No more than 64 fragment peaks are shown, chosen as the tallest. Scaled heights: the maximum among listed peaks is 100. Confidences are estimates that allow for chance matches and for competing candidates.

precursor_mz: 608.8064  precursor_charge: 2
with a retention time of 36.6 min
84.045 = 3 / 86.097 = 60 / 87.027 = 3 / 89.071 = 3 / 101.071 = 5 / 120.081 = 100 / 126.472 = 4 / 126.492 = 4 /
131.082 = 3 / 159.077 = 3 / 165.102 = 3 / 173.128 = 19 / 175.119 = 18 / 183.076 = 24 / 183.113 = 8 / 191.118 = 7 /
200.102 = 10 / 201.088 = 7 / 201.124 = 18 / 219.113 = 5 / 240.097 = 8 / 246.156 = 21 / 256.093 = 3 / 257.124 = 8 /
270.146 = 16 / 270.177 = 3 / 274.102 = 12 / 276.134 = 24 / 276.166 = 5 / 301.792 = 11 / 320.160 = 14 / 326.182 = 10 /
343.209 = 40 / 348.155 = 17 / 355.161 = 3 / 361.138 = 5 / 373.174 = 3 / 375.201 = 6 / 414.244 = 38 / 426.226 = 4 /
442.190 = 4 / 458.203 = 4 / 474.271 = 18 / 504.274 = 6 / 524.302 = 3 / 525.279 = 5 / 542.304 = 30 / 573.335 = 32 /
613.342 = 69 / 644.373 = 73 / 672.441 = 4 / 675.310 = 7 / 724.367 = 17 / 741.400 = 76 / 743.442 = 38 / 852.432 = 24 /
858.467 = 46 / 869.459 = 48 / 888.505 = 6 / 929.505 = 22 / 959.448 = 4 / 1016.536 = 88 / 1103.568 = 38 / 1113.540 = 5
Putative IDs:
1. (ac)-SAFQQAQAPAR [0.99]
Mods: acetylation on the N-terminus
Molecular formula: C52H81N17O17
Calculated monoisotopic mass: 1215.5996 Da
Intensity explained: 59%
Bonds covered: 9 of 10
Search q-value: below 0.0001
Protein match: Eukaryotic translation initiation factor 3 subunit L (SMACR_00095, A0A8S8ZTP2)
Order not fixed by the main ion series: S1-A2
Peak labels:
F immonium	120.081
y(9)	1016.536
y(7)	741.400
y(6)	613.342
y(8)	869.459
y(3)	343.209
y(4)	414.244
y(5)	542.304
y(8)-NH3	852.432
b(2)-H2O	183.076
int FQ	276.134
y(2)	246.156
y(1)	175.119
b(3)	348.155
y(7)-NH3	724.367
a(3)	320.160
int QA	200.102
y(3)-NH3	326.182
int QQ	257.124
int AF-CO	191.118
b(6)	675.310
b(2)	201.088
int AF	219.113
Q immonium	101.071
y(5)-NH3	525.279
b(4)-H2O	458.203
Q-NH3 immonium	84.045
Probably co-isolated: ISSADVAVVEAR/2 at m/z 608.83, with b(2) 201.124, y(3) 375.201, y(4) 474.271, y(5) 573.335, y(6) 644.373, y(7) 743.442, y(8) 858.467, y(9) 929.505, y(11) 1103.568

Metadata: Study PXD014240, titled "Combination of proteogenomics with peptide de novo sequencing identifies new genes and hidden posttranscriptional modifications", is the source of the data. Species of origin: Sordaria macrospora. Experimental condition: strain: R19027 (wild type); genotype: wild type; genome: PRJNA391581; material: mycelium; time: 7 days; medium: BMM liquid medium; method: trypsin digestion, pH 8. Enzyme used for proteolysis: trypsin.